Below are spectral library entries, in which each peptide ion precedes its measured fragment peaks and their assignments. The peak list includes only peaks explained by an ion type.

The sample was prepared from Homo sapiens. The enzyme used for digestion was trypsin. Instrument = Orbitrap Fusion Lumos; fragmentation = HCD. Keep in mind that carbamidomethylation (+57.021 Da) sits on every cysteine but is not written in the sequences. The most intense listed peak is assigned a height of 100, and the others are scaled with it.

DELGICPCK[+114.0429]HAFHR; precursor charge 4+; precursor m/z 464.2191
	175.119 <18> y1
	217.082 <65> a2
	245.078 <31> b2
	459.246 <25> y3
	530.292 <24> y4
	583.787 <100> y8(2+)
	655.290 <23> y9-NH3(2+)
	663.800 <36> y9(2+)
	667.339 <25> y5
Probability correct: 99%